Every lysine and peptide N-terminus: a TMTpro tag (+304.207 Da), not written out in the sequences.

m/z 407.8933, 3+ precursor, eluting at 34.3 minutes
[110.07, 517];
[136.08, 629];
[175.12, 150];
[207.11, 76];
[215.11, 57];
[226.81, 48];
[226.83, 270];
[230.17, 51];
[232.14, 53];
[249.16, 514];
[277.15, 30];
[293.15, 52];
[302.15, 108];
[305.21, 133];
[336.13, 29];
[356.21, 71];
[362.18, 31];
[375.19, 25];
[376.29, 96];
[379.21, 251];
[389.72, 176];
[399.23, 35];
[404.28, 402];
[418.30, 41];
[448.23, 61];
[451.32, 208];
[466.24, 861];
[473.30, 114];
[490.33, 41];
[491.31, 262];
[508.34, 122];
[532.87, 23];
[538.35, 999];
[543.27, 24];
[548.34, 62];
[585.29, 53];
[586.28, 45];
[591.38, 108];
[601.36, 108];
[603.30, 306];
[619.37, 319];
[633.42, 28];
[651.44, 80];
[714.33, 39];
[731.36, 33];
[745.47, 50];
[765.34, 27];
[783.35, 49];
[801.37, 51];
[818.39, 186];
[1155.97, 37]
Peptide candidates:
  VSQHSFGR [99%]
Modified residues: only the fixed ones | Theoretical neutral mass: 1220.6587 Da | Precursor mass error: -0.5 ppm | Share of listed intensity explained: 54% | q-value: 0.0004 | From protein: Glutamine-dependent NAD(+) synthetase (nadE, Q6MGT5) | Protein's organism: Bdellovibrio bacteriovorus | Observed mass: 1220.658 Da | Residues whose order the peaks leave open: none
Peaks accounted for: 175.12: y1+, 232.14: y2+, 379.21: y3+, 466.24: y4+, 603.30: y5+, 302.15: y5++, 731.36: y6+, 818.39: y7+, 404.28: b1+, 491.31: b2+, 619.37: b3+, 215.11: y2-NH3+, 362.18: y3-NH3+, 448.23: y4-H2O+, 585.29: y5-H2O+, 586.28: y5-NH3+, 293.15: y5-H2O++, 714.33: y6-NH3+, 801.37: y7-NH3+, 473.30: b2-H2O+, 601.36: b3-H2O+, 376.29: a1+, 591.38: a3+, 110.07: immonium H, 305.21: tag ion

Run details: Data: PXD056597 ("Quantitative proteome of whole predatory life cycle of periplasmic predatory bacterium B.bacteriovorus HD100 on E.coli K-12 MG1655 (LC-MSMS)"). Material from Bdellovibrio bacteriovorus HD100 was analysed. Enzymatic digestion was performed using trypsin. Instrument | Orbitrap Fusion Lumos.